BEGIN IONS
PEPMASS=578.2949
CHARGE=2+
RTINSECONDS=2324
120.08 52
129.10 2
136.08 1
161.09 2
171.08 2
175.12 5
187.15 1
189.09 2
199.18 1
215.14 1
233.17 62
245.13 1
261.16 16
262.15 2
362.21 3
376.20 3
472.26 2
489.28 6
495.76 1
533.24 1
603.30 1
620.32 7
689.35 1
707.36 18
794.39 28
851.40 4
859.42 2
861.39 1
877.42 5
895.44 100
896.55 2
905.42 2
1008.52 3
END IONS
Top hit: FITSSMLNSR
Posterior probability: 99%
Could also be: none in contention
Mods: none
Calculated mass: 1154.5754 Da
Intensity explained: 95%
Order not fixed by the main ion series: none
Fragment annotation:
  175.12 y1 +R
  262.15 y2 +S
  376.20 y3 +N
  489.28 y4 +L
  620.32 y5 +M
  707.36 y6 +S
  794.39 y7 +S
  895.44 y8 +T
  1008.52 y9 +I
  261.16 b2 +FI
  362.21 b3 +T
  245.13 y2-NH3
  472.26 y4-NH3
  603.30 y5-NH3
  689.35 y6-H2O
  495.76 y9-H2O++
  877.42 b8-NH3
  233.17 a2
  161.09 internal-TS-CO
  171.08 internal-TS-H2O
  187.15 internal-IT-CO
  189.09 internal-TS
  215.14 internal-IT
  120.08 imm F

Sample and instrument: Proteins were cut into peptides with trypsin. Acquired on Orbitrap Exploris 480 with HCD.